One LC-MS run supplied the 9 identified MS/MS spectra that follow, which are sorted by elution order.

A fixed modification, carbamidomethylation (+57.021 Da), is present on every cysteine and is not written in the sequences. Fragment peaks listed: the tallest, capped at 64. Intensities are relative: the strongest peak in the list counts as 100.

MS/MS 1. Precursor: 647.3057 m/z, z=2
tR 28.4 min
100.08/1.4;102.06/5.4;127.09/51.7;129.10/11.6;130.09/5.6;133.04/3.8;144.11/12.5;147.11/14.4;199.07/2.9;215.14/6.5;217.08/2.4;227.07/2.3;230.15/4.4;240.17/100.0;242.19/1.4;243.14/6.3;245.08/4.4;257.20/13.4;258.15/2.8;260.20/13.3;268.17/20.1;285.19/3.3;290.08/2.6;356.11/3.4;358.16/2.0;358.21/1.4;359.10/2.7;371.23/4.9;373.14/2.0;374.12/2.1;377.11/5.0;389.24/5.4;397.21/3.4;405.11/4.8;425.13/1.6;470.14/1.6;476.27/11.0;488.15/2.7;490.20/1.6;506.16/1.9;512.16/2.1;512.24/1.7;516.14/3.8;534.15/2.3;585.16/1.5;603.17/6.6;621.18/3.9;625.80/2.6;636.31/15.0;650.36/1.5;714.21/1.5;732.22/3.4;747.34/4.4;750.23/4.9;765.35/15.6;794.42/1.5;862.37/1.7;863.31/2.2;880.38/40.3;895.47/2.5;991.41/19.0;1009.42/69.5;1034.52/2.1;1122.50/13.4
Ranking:
1) (carb)-KLEDECSELK: 99%
Peak identities:
mz,ion
102.06,Imm-E
129.10,y1-H2O
130.09,y1-NH3
133.04,Imm-C(cam)
144.11,a1
147.11,y1
199.07,internal-SE-H2O
215.14,internal-LE-CO
217.08,internal-SE
227.07,internal-ED-H2O
242.19,y2-H2O
243.14,internal-LE
245.08,internal-ED
257.20,a2
260.20,y2
268.17,b2-NH3
285.19,b2
290.08,internal-EC
356.11,internal-EDE-H2O
358.16,internal-LED
359.10,internal-ECS-H2O
371.23,y3-H2O
374.12,internal-EDE
377.11,internal-ECS
389.24,y3
397.21,b3-NH3
405.11,internal-DEC
476.27,y4
490.20,internal-CSEL
506.16,internal-ECSE
512.24,b4-NH3
534.15,internal-EDEC
636.31,y5
747.34,y6-H2O
765.35,y6
862.37,y7-H2O
880.38,y7
991.41,y8-H2O
1009.42,y8
1122.50,y9

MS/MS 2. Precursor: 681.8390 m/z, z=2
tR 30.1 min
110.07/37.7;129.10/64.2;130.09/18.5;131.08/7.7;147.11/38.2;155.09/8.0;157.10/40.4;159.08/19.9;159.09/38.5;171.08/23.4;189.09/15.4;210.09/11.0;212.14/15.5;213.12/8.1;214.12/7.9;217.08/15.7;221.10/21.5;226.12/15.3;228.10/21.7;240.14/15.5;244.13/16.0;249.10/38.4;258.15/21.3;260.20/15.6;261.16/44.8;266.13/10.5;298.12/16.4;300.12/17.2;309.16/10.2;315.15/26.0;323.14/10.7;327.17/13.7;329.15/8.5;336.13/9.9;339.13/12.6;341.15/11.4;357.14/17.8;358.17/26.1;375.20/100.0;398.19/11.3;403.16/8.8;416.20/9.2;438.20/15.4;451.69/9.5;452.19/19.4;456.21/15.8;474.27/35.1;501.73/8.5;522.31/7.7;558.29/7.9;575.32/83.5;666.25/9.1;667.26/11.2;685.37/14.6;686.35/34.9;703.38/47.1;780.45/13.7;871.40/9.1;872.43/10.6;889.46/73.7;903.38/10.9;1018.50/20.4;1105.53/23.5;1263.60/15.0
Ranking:
1) VGTSEWQTVNNK: 99%
Peak identities:
mz,ion
129.10,a2
130.09,y1-NH3
131.08,internal-GT-CO
147.11,y1
157.10,b2
159.08,internal-GT
159.09,Imm-W
171.08,internal-TS-H2O
189.09,internal-TS
214.12,internal-VN
217.08,internal-SE
240.14,b3-H2O
244.13,y2-NH3
258.15,b3
261.16,y2
315.15,internal-WQ
327.17,b4-H2O
358.17,y3-NH3
375.20,y3
398.19,internal-WQT-H2O
403.16,internal-SEW
416.20,internal-WQT
456.21,b5-H2O
474.27,y4
558.29,y5-NH3
575.32,y5
685.37,y6-H2O
686.35,y6-NH3
703.38,y6
871.40,b8-H2O
872.43,y7-NH3
889.46,y7
1018.50,y8
1105.53,y9
1263.60,y11

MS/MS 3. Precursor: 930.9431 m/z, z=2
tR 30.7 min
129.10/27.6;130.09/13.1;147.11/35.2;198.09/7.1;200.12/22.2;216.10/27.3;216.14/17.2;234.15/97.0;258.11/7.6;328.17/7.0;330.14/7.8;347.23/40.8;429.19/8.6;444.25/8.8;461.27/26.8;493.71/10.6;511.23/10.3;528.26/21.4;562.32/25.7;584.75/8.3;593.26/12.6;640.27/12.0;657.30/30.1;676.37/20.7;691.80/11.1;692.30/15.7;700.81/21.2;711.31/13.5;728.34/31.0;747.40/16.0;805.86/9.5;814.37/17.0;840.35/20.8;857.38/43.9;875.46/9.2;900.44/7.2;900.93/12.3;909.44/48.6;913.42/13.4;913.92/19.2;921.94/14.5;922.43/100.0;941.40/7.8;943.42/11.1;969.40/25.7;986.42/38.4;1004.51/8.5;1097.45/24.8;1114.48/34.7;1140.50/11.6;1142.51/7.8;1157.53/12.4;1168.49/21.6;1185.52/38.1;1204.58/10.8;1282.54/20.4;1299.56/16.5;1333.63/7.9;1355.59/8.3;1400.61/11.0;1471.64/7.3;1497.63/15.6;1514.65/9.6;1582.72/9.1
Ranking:
1) (carb)-RQAEEAEEQANTNLSK: 99%
Peak identities:
mz,ion
129.10,y1-H2O
130.09,y1-NH3
147.11,y1
198.09,internal-NT-H2O
200.12,b1
216.10,internal-NT
216.14,y2-H2O
234.15,y2
258.11,internal-EQ
328.17,b2
330.14,internal-NTN
347.23,y3
444.25,y4-NH3
461.27,y4
493.71,b8^2+
511.23,b4-NH3
528.26,b4
562.32,y5
584.75,b10-NH3^2+
593.26,b10^2+
640.27,b5-NH3
657.30,b5
676.37,y6
691.80,b12-H2O^2+
692.30,b12-NH3^2+
700.81,b12^2+
711.31,b6-NH3
728.34,b6
747.40,y7
805.86,b14-NH3^2+
814.37,b14^2+
840.35,b7-NH3
857.38,b7
875.46,y8
921.94,p-H2O^2+
922.43,p-NH3^2+
969.40,b8-NH3
986.42,b8
1004.51,y9
1097.45,b9-NH3
1114.48,b9
1157.53,a10
1168.49,b10-NH3
1185.52,b10
1204.58,y11
1282.54,b11-NH3
1299.56,b11
1333.63,y12
1400.61,b12
1497.63,b13-NH3
1514.65,b13

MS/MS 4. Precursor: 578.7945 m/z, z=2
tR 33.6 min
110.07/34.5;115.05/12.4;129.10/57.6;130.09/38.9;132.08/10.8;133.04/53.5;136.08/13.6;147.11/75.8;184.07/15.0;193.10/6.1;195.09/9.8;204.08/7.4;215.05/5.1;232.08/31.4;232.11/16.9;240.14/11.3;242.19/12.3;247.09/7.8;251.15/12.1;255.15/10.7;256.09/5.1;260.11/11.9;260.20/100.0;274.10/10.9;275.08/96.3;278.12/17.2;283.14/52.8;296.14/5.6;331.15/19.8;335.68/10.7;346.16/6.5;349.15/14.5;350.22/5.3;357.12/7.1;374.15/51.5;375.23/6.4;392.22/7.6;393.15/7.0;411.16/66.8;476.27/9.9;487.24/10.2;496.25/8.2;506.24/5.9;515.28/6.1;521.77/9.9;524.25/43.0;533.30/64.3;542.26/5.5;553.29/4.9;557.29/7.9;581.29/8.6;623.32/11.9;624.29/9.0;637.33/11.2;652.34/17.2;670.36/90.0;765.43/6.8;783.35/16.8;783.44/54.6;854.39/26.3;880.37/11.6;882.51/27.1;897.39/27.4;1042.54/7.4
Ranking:
1) (carb)-ACVIHGTDLK: 99%
Peak identities:
mz,ion
110.07,Imm-H
115.05,b1
129.10,y1-H2O
130.09,y1-NH3
133.04,Imm-C(cam)
147.11,y1
195.09,internal-HG
232.11,internal-CV-CO
242.19,y2-H2O
247.09,a2
251.15,internal-IH
256.09,internal-GTD-H2O
260.11,internal-CV
260.20,y2
274.10,internal-GTD
275.08,b2
296.14,internal-HGT
335.68,y6^2+
346.16,a3
350.22,internal-VIH
374.15,b3
375.23,y3
392.22,y7^2+
411.16,internal-HGTD
476.27,y4
487.24,b4
515.28,y5-H2O
521.77,y9^2+
533.30,y5
624.29,b5
652.34,y6-H2O
670.36,y6
765.43,y7-H2O
783.44,y7
882.51,y8
897.39,b8
1042.54,y9

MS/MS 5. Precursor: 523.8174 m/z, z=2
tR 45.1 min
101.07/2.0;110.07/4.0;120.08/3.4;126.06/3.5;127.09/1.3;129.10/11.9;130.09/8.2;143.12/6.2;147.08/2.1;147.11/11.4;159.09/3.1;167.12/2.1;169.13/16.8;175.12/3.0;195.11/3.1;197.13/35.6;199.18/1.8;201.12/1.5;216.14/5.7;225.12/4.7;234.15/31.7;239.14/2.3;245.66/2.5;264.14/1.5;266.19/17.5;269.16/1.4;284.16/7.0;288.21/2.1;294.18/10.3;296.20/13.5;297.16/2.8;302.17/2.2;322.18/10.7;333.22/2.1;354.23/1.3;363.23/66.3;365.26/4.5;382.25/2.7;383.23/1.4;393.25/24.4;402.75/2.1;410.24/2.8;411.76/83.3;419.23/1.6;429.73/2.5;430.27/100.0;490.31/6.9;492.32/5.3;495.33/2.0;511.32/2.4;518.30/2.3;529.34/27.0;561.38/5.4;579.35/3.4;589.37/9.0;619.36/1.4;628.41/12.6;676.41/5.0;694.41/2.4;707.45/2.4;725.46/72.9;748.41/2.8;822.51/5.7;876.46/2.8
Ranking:
1) (pyro)-QLPPVVPVSK: 99%
Peak identities:
mz,ion
101.07,Imm-Q
129.10,y1-H2O
130.09,y1-NH3
147.11,y1
167.12,internal-PP-CO
195.11,internal-PP
197.13,a2
216.14,y2-H2O
225.12,b2
234.15,y2
284.16,internal-PVS
294.18,a3
296.20,internal-PVV
322.18,b3
333.22,y3
354.23,y7-H2O^2+
363.23,y7^2+
383.23,internal-VPVS
393.25,internal-PPVV
402.75,y8-H2O^2+
411.76,y8^2+
419.23,b4
430.27,y4
490.31,a5
492.32,internal-PVVPV
511.32,y5-H2O
518.30,b5
529.34,y5
579.35,internal-PVVPVS
589.37,internal-PPVVPV
628.41,y6
707.45,y7-H2O
725.46,y7
822.51,y8

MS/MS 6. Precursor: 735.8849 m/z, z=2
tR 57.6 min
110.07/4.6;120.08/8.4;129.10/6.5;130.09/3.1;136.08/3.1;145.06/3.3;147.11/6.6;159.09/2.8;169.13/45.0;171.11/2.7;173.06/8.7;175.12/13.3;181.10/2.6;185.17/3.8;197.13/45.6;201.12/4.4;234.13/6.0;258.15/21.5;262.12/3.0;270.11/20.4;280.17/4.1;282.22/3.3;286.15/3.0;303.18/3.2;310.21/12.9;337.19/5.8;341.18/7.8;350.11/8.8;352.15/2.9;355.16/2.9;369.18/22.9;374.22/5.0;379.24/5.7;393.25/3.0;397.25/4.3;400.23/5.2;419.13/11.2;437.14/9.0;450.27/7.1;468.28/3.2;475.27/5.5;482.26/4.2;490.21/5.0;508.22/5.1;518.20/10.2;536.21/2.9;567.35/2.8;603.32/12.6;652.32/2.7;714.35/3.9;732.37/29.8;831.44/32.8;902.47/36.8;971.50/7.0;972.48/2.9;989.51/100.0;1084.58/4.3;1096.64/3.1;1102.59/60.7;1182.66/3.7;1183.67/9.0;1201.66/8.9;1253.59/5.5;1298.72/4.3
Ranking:
1) (carb)-EPVISAVEQTAQR: 99%
Peak identities:
mz,ion
145.06,a1
169.13,internal-PV-CO
171.11,internal-AV
173.06,b1
175.12,y1
197.13,internal-PV
201.12,internal-IS
258.15,internal-SAV
270.11,b2
286.15,y2-NH3
303.18,y2
310.21,internal-PVI
341.18,a3
369.18,b3
374.22,y3
397.25,internal-PVIS
468.28,internal-PVISA
475.27,y4
482.26,b4
567.35,internal-PVISAV
603.32,y5
714.35,y6-H2O
732.37,y6
831.44,y7
902.47,y8
971.50,y9-H2O
972.48,y9-NH3
989.51,y9
1084.58,y10-H2O
1102.59,y10
1201.66,y11
1298.72,y12

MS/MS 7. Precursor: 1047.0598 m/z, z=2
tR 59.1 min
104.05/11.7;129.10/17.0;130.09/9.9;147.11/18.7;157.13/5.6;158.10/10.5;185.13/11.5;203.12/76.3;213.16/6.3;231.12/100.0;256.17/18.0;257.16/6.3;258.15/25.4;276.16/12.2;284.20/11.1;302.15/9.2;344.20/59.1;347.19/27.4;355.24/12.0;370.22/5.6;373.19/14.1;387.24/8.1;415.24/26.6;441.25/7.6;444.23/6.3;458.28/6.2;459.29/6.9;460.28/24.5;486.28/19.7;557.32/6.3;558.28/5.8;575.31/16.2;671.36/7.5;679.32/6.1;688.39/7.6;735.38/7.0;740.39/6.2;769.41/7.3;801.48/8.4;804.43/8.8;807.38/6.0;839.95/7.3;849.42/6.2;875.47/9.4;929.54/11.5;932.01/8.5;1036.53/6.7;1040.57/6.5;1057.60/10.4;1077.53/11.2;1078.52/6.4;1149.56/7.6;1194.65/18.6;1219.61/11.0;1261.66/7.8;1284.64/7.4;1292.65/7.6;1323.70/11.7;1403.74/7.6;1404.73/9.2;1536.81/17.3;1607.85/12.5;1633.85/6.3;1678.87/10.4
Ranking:
1) MVLAAAGGVEHQQLLDLAQ(deam)K: 99%
Peak identities:
mz,ion
104.05,Imm-M
129.10,y1-H2O
130.09,y1-NH3
147.11,y1
157.13,internal-LA-CO
185.13,internal-LA
203.12,a2
213.16,internal-VL
231.12,b2
256.17,internal-LAA
258.15,y2-H2O
276.16,y2
284.20,internal-VLA
344.20,b3
347.19,y3
355.24,internal-QLL
387.24,a4
415.24,b4
458.28,a5
460.28,y4
486.28,b5
557.32,b6
558.28,y5-NH3
575.31,y5
671.36,b8
688.39,y6
740.39,y13^2+
801.48,y7
804.43,y15^2+
839.95,y16^2+
875.47,y17^2+
929.54,y8
932.01,y18^2+
1036.53,b11
1040.57,y9-NH3
1057.60,y9
1194.65,y10
1292.65,b13
1323.70,y11
1536.81,y14
1607.85,y15
1633.85,b16

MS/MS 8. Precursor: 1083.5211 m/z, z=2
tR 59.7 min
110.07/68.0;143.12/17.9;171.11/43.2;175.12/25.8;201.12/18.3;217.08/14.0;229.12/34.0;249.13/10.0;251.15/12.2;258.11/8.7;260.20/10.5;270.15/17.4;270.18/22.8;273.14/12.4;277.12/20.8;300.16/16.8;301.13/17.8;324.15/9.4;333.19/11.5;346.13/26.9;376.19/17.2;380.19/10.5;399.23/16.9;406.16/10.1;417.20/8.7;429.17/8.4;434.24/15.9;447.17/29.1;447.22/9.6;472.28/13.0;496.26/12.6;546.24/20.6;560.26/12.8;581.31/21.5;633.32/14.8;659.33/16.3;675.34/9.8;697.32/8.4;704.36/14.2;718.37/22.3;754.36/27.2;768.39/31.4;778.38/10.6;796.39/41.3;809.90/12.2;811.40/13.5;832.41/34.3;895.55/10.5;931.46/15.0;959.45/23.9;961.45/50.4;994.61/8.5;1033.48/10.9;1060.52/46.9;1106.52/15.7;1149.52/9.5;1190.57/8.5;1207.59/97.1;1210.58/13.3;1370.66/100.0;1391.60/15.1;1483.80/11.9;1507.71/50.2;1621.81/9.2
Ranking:
1) VTSEELHYFVQ(deam)NHFTSAR: 95%
Peak identities:
mz,ion
110.07,Imm-H
175.12,y1
201.12,b2
217.08,internal-SE
229.12,internal-VQ(deam)
249.13,internal-FT
251.15,internal-LH
270.15,b3-H2O
273.14,internal-HY-CO
301.13,internal-HY
333.19,y3
346.13,internal-SEE
376.19,internal-FVQ(deam)
380.19,internal-ELH
417.20,b4
434.24,y4
447.17,internal-TSEE
546.24,b5
581.31,y5
659.33,b6
718.37,y6
754.36,y12^2+
768.39,a7
778.38,b7-H2O
796.39,b7
832.41,y7
931.46,a8
959.45,b8
961.45,y8
1060.52,y9
1106.52,b9
1190.57,y10-NH3
1207.59,y10
1370.66,y11
1507.71,y12

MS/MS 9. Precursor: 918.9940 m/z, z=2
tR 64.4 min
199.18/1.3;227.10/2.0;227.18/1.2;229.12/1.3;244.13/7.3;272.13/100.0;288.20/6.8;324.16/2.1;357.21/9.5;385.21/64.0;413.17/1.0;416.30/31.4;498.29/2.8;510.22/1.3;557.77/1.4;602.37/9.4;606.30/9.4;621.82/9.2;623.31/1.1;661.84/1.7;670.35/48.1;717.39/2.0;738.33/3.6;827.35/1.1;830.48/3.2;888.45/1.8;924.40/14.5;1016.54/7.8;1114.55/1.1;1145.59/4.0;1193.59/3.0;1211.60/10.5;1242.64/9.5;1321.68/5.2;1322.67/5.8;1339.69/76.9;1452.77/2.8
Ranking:
1) (carb)-DILIPPEGELDADLRK: 99%
Peak identities:
mz,ion
199.18,internal-IL-CO
227.10,internal-PE
227.18,internal-IL
229.12,internal-LD
244.13,a2
272.13,b2
324.16,internal-PPE
357.21,a3
385.21,b3
413.17,internal-PEGE
416.30,y3
498.29,b4
510.22,internal-PPEGE
602.37,y5
621.82,y11^2+
623.31,internal-PPEGEL
661.84,y12-NH3^2+
670.35,y12^2+
717.39,y6
830.48,y7
1016.54,y9
1145.59,y10
1242.64,y11
1321.68,y12-H2O
1322.67,y12-NH3
1339.69,y12
1452.77,y13

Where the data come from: The material is from Homo sapiens. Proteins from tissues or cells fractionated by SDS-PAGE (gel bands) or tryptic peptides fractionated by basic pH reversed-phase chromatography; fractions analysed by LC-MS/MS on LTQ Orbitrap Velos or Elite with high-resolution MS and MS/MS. Sample details: clinical group: histologically normal; time: adult; material: heart; extract: basic reversed-phase peptide fractionation; method: basic reversed-phase fractionation, LTQ Orbitrap Velos; fraction: 20. Digest: trypsin. The experiment used HCD for fragmentation.